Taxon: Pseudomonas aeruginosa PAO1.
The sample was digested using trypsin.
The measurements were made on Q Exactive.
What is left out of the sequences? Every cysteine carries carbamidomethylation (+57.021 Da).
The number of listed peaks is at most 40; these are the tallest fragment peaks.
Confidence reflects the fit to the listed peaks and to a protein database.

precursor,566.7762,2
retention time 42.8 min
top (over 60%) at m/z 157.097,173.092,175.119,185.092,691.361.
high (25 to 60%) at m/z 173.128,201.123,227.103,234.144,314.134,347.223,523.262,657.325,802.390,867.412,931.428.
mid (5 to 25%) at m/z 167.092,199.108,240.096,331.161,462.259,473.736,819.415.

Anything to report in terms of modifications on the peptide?
No, none to report.

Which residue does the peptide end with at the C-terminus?
K (lysine).

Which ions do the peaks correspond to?
y2+: 234.144
y3+: 347.223
y4+: 462.259
y7+: 691.361
y8+: 819.415
y10++: 523.262
b2+: 185.092
b3+: 314.134
y8-NH3+: 802.390
y9-NH3+: 931.428
a2+: 157.097
int LS-CO: 173.128
int PE-CO: 199.108
int LS: 201.123
int PE: 227.103

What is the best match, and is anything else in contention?
SPEQSAADLSK - firm

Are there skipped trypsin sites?
None.

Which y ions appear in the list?
y2, y3, y4, y7, y8 and y10.

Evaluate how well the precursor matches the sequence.
The calculated m/z comes out at 566.7777, for an error of -2.6 ppm.